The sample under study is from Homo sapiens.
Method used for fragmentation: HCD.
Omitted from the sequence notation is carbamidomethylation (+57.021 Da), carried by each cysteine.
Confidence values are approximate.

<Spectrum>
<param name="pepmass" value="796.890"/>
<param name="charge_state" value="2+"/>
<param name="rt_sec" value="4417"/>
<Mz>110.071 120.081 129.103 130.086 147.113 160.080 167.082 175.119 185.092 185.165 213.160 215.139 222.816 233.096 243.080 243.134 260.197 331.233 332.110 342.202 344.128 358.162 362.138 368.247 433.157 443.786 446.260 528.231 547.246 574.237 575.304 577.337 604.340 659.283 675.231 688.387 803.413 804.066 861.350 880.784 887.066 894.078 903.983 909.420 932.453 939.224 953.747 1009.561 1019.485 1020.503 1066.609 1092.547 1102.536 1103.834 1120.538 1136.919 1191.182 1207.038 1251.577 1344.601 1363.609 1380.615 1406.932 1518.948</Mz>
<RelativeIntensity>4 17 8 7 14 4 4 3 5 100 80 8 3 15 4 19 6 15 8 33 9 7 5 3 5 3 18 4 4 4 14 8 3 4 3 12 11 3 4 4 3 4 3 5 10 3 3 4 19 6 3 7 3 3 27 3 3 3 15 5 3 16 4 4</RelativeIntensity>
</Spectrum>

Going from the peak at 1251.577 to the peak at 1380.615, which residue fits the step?
The residue matching the gap of 129.038 is glutamate (E), residue mass 129.043.

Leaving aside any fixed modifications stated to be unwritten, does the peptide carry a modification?
Yes. Mods: deamidation on N11.

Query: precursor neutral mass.
Computed: 1591.765 Da. Method: (m/z − 1.00728) × 2.

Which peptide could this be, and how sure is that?
VLEMTSEDLEN(+0.98)ALK (confidence 99%)

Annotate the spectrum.
y1 at 147.113, y2 at 260.197, y3 at 331.233, y4 at 446.260, y5 at 575.304, y6 at 688.387, y7 at 803.413, y8 at 932.453, y9 at 1019.485, y10 at 1120.538, y11 at 1251.577, y12 at 1380.615, b2 at 213.160, b3 at 342.202, y1-H2O at 129.103, y1-NH3 at 130.086, y10-H2O at 1102.536, a2 at 185.165, int LE-CO at 215.139, int MT at 233.096, int LE at 243.134, int SED at 332.110, int EMT-H2O at 344.128, int EDL at 358.162, int EMT at 362.138, int TSED at 433.157